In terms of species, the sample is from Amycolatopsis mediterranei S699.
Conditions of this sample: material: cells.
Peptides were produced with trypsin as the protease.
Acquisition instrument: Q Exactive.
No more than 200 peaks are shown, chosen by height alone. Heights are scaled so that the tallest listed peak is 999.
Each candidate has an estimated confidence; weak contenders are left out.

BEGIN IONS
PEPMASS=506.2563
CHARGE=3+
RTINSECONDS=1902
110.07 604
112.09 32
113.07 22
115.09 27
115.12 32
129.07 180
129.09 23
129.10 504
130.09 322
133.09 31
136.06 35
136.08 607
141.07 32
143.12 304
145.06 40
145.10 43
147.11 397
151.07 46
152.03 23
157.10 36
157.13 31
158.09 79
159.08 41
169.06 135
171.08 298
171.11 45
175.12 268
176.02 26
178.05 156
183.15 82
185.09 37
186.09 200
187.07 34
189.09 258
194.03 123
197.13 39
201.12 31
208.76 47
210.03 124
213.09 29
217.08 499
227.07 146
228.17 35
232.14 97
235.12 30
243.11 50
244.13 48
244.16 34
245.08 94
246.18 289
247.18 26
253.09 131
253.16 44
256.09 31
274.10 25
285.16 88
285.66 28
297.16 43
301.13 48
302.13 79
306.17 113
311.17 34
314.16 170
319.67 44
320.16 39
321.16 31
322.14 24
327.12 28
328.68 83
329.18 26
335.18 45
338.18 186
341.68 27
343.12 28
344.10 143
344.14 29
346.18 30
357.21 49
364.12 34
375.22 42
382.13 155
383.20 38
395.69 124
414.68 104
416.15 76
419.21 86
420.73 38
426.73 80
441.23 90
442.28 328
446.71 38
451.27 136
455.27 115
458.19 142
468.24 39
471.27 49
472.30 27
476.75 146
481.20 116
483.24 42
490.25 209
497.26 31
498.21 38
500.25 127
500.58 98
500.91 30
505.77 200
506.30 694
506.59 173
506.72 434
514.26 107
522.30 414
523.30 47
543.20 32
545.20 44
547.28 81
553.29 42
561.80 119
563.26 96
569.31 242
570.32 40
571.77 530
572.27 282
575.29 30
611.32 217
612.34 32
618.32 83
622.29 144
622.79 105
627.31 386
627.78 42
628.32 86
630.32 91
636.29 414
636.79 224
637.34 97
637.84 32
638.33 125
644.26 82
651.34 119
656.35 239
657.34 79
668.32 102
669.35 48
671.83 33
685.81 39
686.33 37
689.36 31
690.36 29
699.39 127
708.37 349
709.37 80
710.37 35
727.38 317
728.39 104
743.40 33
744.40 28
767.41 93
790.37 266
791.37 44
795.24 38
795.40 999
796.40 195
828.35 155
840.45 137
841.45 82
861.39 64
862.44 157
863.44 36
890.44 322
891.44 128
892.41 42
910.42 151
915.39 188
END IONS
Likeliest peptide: LRNANSAYHDEVK
Posterior probability: 99%
Modified residues: none
Molecular formula: C64H101N21O22
Error: +2.7 ppm
Share of listed intensity explained: 39%
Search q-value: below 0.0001
Source protein: Small ribosomal subunit protein uS8 (rpsH, A0A9R0NRA1)
Residues: 14-26
Taxon: Amycolatopsis mediterranei
Annotation: 147.11 -> y1; 246.18 -> y2; 375.22 -> y3; 490.25 -> y4; 627.31 -> y5; 314.16 -> y5 2+; 790.37 -> y6; 395.69 -> y6 2+; 455.27 -> b4; 569.31 -> b5; 285.16 -> b5 2+; 656.35 -> b6; 328.68 -> b6 2+; 727.38 -> b7; 890.44 -> b8; 514.26 -> b9 2+; 571.77 -> b10 2+; 636.29 -> b11 2+; 129.10 -> y1-H2O; 130.09 -> y1-NH3; 228.17 -> y2-H2O; 357.21 -> y3-H2O; 253.16 -> b2-NH3; 638.33 -> b6-H2O; 319.67 -> b6-H2O 2+; 320.16 -> b6-NH3 2+; 563.26 -> b10-NH3 2+; 627.78 -> b11-NH3 2+; 699.39 -> a7; 500.25 -> prec-H2O 3+; 500.58 -> prec-NH3 3+; 364.12 -> internal-HDE-H2O; 382.13 -> internal-HDE; 416.15 -> internal-YHD; 481.20 -> internal-HDEV; 545.20 -> internal-YHDE; 110.07 -> imm H; 112.09 -> imm R-NH3; 136.08 -> imm Y; 247.18 -> y2 iso1; 329.18 -> b6 2+ iso1; 500.91 -> prec-NH3 3+ iso1; 570.32 -> b5 iso1; 572.27 -> b10 2+ iso1; 636.79 -> b11 2+ iso1; 728.39 -> b7 iso1; 791.37 -> y6 iso1; 891.44 -> b8 iso1